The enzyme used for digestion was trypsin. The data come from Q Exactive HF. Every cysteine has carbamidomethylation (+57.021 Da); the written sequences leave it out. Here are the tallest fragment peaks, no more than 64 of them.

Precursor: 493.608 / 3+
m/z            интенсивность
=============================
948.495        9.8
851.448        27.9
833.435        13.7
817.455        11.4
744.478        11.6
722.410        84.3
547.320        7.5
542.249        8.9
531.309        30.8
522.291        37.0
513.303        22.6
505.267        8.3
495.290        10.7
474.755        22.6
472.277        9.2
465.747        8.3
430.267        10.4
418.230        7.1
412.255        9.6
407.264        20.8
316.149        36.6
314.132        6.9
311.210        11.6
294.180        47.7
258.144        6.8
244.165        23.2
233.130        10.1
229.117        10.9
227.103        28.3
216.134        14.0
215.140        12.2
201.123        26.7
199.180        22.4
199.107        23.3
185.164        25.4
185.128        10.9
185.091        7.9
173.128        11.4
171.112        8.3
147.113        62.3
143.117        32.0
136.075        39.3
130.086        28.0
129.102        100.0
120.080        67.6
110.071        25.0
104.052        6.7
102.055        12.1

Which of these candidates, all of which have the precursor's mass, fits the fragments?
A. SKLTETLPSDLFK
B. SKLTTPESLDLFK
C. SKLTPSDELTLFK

Answer: B
In terms of matched b and y ions, the counts are 6 for A, 11 for B and 5 for C.

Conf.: 0.99
Assigned peaks: 102.055 immonium E, 120.080 immonium F, 129.102 y1-H2O, 130.086 y1-NH3, 147.113 y1, 173.128 int(SL-CO), 199.107 b2-NH3, 201.123 int(SL), 215.140 int(LT), 216.134 b2, 227.103 int(PE), 229.117 int(LD), 294.180 y2, 311.210 b3-H2O, 314.132 int(PES), 316.149 int(SLD), 407.264 y3, 412.255 b4-H2O, 430.267 b4, 465.747 y8-H2O²⁺, 474.755 y8²⁺, 505.267 y4-NH3, 513.303 b5-H2O, 522.291 y4, 531.309 b5, 722.410 y6, 833.435 y7-H2O, 851.448 y7, 948.495 y8